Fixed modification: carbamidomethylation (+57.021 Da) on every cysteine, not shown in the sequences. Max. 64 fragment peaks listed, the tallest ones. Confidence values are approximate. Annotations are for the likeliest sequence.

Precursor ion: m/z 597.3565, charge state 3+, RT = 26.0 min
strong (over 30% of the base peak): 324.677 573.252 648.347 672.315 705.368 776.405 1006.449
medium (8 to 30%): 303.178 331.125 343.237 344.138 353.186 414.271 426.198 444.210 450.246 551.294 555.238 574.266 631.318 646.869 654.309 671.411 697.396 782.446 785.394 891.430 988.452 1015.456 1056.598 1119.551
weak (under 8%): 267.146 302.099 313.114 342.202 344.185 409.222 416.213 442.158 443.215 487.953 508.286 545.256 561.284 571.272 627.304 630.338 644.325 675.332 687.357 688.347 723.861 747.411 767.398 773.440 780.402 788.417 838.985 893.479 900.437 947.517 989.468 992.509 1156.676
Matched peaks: 343.237 [y3+]; 414.271 [y4+]; 646.869 [y13++]; 671.411 [y7+]; 697.396 [y14++]; 773.440 [y16-H2O++]; 782.446 [y16++]; 838.985 [y17++]; 1056.598 [y11+]
Peptide: ILAVTHVSNALGTVAPVK (0.90)
Calculated monoisotopic mass: 1789.0462 Da; Mass error: +0.8 ppm; Intensity explained: 11%; Cleavages seen: 8 of 17; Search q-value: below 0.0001; Measured neutral mass: 1789.048 Da
Apparently also in the isolation window: TGGDLEVIDDAGPTFQR [z=3] - 303.178 [y2+]; 331.125 [b4+]; 444.210 [b5+]; 450.246 [y3+]; 551.294 [y4+]; 573.252 [b6+]; 648.347 [y5+]; 672.315 [b7+]; 705.368 [y6+]; 776.405 [y7+]; 891.430 [y8+]; 1015.456 [b10+]

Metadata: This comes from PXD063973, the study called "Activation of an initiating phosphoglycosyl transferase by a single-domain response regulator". Sample: Myxococcus xanthus DK 1622. Experimental condition: strain: DK1622 background; material: cells. enzyme=trypsin. Spectra were recorded on Orbitrap Exploris 480 using HCD fragmentation.